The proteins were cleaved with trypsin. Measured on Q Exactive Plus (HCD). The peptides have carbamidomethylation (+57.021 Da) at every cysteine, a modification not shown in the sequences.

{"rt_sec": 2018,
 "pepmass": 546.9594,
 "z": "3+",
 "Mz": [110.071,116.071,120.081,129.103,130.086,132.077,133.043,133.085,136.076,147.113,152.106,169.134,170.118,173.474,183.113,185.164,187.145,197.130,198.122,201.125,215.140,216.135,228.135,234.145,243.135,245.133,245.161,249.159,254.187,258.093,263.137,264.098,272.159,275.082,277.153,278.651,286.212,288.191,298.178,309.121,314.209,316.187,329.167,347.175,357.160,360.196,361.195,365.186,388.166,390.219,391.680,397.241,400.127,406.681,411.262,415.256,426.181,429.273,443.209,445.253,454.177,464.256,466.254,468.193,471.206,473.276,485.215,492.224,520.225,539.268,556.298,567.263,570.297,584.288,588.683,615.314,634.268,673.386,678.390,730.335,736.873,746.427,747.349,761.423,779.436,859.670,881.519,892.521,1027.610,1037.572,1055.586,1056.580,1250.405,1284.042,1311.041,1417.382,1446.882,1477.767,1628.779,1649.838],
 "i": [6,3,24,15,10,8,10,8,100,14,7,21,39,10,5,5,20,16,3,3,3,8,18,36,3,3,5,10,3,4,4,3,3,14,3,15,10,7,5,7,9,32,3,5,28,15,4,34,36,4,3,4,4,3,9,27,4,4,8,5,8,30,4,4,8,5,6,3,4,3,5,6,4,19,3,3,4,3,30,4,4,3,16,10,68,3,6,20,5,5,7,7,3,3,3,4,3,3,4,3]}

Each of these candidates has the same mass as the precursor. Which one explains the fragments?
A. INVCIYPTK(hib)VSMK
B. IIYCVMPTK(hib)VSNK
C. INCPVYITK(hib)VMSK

INCPVYITK(hib)VMSK (C).

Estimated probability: 90%
Peak identities: {"y(1)-H2O": 129.103, "y(1)-NH3": 130.086, "Imm-C(cam)": 133.043, "Imm-Y": 136.076, "y(1)": 147.113, "int. PV-CO": 169.134, "int. IT-CO": 187.145, "int. PV": 197.130, "int. IT": 215.140, "y(2)-H2O": 216.135, "b(2)": 228.135, "y(2)": 234.145, "int. YI-CO": 249.159, "int. CP": 258.093, "int. NC": 275.082, "int. YI": 277.153, "int. K(hib)V-CO": 286.212, "int. TK(hib)-CO": 288.191, "int. TK(hib)-H2O": 298.178, "int. K(hib)V": 314.209, "int. TK(hib)": 316.187, "y(3)-H2O": 347.175, "int. CPV": 357.160, "y(3)": 365.186, "b(3)": 388.166, "y(6)^2": 390.219, "int. ITK(hib)-H2O": 411.262, "int. TK(hib)V": 415.256, "int. ITK(hib)": 429.273, "y(4)": 464.256, "b(4)-NH3": 468.193, "int. NCPV": 471.206, "int. PVYI": 473.276, "b(4)": 485.215, "int. CPVY": 520.225, "b(5)-NH3": 567.263, "b(5)": 584.288, "y(5)": 678.390, "b(6)": 747.349, "y(6)-H2O": 761.423, "y(6)": 779.436, "y(7)": 892.521, "y(8)-H2O": 1037.572, "y(8)": 1055.586, "y(8) 13C": 1056.580}